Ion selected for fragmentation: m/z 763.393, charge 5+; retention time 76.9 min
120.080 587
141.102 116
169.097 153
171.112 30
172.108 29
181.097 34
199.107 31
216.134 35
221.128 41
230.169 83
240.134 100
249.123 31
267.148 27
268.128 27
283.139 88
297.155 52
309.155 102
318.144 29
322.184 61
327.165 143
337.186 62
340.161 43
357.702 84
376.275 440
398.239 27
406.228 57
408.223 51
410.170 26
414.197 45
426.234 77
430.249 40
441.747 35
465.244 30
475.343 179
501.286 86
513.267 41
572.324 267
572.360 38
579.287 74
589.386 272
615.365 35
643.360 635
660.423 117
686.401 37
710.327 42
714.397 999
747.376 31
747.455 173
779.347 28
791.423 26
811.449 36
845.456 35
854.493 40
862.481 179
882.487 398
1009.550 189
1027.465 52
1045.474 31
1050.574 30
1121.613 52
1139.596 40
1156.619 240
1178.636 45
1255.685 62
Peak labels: 376.275 y1, 475.343 y2, 589.386 y3, 660.423 y4, 747.455 y5, 862.481 y6, 1009.550 y7, 1156.619 y8, 1255.685 y9, 791.423 y12^2, 430.249 b2, 501.286 b3, 572.324 b4, 643.360 b5, 714.397 b6, 811.449 b7, 882.487 b8, 1050.574 b10, 1121.613 b11, 1178.636 b12, 572.360 y3-NH3, 845.456 y6-NH3, 1139.596 y8-NH3, 615.365 a5, 686.401 a6, 854.493 a8, 141.102 internal AP-CO, 169.097 internal AP, 171.112 internal PT-CO, 181.097 internal PT-H2O, 199.107 internal PT, 221.128 internal FT-CO, 240.134 internal AAP, 249.123 internal FT, 283.139 internal PGQ, 297.155 internal PAAG, 309.155 internal PTQ-H2O, 327.165 internal PTQ, 337.186 internal APAP, 340.161 internal GPGQ, 408.223 internal PAPAA, 410.170 internal FFD, 414.197 internal SPTQ, 426.234 internal PTQV, 465.244 internal PAPAAG, 120.080 imm. F, 230.169 tag ion
Hits:
1) (tmt)-AEAAAAPAPAAGPGQMSFTFASPTQVFFDSANVK(tmt), 0.99
Modified residues: a TMT 6/10/11-plex tag on the N-terminus and a TMT 6/10/11-plex tag on K34; Molecular formula: C167[13C]8H264N40[15N]2O51S; Theoretical neutral mass: 3811.9285 Da; Bond coverage: 20 of 33; Taxon: Mus musculus; Neutral mass: 3811.929 Da; Order not fixed by the main ion series: A1-E2, P9-A10, P13-S22, P23-Q25

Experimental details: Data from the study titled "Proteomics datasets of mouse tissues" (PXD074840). The sample is from Mus musculus. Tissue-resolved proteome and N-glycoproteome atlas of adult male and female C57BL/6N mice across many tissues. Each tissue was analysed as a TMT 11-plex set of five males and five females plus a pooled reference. The protein sample was treated with trypsin for digestion. Peptides were fragmented with HCD and the spectra were recorded on Orbitrap Exploris 240.